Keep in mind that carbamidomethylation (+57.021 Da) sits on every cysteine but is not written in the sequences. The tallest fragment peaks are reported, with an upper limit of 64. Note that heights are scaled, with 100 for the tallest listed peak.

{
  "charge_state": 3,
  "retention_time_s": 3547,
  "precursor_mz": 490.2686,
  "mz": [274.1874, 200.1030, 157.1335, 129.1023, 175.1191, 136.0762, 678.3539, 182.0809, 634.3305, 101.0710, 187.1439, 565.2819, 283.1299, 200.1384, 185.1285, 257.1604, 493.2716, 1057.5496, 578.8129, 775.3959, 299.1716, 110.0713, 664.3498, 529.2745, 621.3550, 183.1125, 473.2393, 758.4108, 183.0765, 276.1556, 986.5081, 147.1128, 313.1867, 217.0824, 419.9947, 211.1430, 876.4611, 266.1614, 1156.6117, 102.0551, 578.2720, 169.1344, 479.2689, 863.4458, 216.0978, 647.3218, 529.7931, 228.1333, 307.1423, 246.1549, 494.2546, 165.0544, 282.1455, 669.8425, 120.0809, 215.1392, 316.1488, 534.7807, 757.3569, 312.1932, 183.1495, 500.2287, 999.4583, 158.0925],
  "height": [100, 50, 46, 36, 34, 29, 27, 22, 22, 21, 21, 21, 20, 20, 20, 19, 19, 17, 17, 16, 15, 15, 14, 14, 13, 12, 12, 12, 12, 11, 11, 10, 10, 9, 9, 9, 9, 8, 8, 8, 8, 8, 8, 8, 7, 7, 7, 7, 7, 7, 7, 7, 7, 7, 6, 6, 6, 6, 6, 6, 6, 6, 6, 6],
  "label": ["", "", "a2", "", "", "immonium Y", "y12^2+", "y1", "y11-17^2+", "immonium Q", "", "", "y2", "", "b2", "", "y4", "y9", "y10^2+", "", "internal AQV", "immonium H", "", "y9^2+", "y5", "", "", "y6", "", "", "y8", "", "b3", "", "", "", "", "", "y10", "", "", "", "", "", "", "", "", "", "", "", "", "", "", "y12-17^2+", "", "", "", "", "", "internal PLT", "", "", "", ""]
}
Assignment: IAQVANNHKPLTY [confident, 99%]
Mods: none | Elemental formula: C66H105N19O19 | Calculated monoisotopic mass: 1467.7834 Da | Error: +0.4 ppm | Intensity explained: 38% | Cleavages seen: 10 of 12 | Source protein: Small ribosomal subunit protein bS1m (MRP51, Q02950) | Residues: 12-24 | Species: Saccharomyces cerevisiae | Cleavage: one end was not made by the enzyme

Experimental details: Sample from Saccharomyces cerevisiae. Mitochondria solubilised in digitonin for blue-native PAGE slices, or in Laemmli buffer for SDS-PAGE sections; in-gel tryptic digestion; nano-LC C18 reversed phase; Orbitrap Exploris 480, positive mode, data-dependent HCD MS/MS, label-free. Sample conditions: material: mitochondria. The protease here was trypsin. Spectra from Orbitrap Exploris 480.